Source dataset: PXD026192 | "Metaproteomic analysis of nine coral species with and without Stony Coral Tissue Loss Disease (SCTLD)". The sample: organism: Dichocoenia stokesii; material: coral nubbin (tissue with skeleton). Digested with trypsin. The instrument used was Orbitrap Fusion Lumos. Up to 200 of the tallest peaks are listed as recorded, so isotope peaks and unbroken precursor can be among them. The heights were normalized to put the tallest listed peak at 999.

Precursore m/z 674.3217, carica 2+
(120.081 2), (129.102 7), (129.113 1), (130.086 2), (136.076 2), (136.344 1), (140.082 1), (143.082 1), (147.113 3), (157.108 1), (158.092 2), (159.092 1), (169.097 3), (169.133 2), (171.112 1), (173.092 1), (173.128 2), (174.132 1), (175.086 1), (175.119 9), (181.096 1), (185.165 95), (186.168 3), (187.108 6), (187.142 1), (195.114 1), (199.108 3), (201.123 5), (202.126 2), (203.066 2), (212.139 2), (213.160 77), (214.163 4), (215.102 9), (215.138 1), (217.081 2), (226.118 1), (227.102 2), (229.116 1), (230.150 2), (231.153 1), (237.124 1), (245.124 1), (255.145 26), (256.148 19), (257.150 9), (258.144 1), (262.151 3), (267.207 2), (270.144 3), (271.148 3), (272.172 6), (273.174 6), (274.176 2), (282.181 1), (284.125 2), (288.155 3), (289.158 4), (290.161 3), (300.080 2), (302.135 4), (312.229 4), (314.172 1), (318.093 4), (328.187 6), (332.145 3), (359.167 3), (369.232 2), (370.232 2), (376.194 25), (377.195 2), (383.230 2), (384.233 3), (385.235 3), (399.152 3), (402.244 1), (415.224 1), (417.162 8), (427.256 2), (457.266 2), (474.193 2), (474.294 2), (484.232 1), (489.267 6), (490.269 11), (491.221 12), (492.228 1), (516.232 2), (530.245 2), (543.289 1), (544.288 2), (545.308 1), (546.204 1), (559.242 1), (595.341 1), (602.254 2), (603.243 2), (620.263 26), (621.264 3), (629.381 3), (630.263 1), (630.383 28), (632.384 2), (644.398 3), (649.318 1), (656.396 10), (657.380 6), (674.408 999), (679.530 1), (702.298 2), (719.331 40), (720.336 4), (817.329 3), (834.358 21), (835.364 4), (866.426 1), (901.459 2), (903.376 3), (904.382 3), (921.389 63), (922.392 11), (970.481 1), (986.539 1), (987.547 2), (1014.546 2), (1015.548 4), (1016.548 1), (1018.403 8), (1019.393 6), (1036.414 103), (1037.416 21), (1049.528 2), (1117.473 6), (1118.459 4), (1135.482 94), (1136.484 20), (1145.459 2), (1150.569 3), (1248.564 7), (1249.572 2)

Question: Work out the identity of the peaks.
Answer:
ion	m/z
y1 +R	175.119
y2 +S	262.151
y3 +N	376.194
y4 +D	491.221
y5 +E	620.263
y6 +V	719.331
y7 +D	834.358
y8 +S	921.389
y9 +D	1036.414
y10 +V	1135.482
y11 +L	1248.564
b2 +VL	213.160
b3 +V	312.229
b4 +D	427.256
y1-H2O	157.108
y1-NH3	158.092
y2-NH3	245.124
y3-NH3	359.167
y4-NH3	474.193
y5-H2O	602.254
y6-NH3	702.298
y7-NH3	817.329
y8-H2O	903.376
y9-H2O	1018.403
y9-NH3	1019.393
y10-H2O	1117.473
y10-NH3	1118.459
y10-H2O^2+	559.242
a2	185.165
int. VD-CO	187.108
int. VE-CO	201.123
int. DS	203.066
int. VD	215.102
int. VE	229.116
int. VDS-H2O	284.125
int. DSD-H2O	300.080
int. VDS	302.135
int. DSD	318.093
int. LVD	328.187
int. VDSD	417.162
R immonium	129.113
a2 iso1	186.168
b2 iso1	214.163
y3 iso1	377.195
y4 iso1	492.228
y5 iso1	621.264
y6 iso1	720.336
y7 iso1	835.364
y8-H2O iso1	904.382
y8 iso1	922.392
y9 iso1	1037.416
y10 iso1	1136.484
y11 iso1	1249.572

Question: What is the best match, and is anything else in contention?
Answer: VLVDSDVEDNSR
Posterior probability: 0.99

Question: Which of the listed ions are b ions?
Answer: b2, b3 and b4.

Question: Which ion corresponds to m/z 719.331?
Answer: The peak at m/z 719.331 belongs to y6, i.e. the last 6 residues (VEDNSR), charge 1+.

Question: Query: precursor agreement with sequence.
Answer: By calculation the m/z is 674.3230, which means an error of -1.9 ppm.